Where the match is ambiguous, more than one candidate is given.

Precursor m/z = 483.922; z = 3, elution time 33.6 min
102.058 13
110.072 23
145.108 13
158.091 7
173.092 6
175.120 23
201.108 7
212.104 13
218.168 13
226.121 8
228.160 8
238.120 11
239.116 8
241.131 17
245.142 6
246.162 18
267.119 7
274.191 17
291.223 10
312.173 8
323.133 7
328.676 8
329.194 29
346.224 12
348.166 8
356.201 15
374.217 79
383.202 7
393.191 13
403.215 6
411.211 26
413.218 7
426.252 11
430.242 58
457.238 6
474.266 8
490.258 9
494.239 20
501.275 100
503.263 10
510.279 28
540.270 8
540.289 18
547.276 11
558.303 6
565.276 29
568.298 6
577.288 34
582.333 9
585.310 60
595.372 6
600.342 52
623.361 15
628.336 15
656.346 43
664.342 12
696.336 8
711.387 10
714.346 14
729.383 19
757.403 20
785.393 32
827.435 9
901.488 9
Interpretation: [iTRAQ4plex]-HEVIIHSEVSR - fairly confident
Molecular formula: C60[13C]3H104N19[15N]O19; Theoretical neutral mass: 1448.7858 Da; Matched intensity: 18%; Bond coverage: 7 of 10; Organism: Acidithiobacillus ferrooxidans
Fragment assignments: y1 175.12; y4 490.26; y5 577.29; y6 714.35; y7 827.44; b2 411.21; b3 510.28; b4 623.36; y1-NH3 158.09; y6-H2O 696.34; immonium H 110.07; whole tag 145.11

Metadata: organism=Acidithiobacillus ferrooxidans ATCC 53993. Sample conditions: strain: ATCC 53993; material: cells; itraq mix: control (114), adapted to 100 mM CdSO4 (115), 60 min shock in 75 mM CdSO4 (116). Proteins were proteolysed with trypsin. Spectrometer: TripleTOF 5600.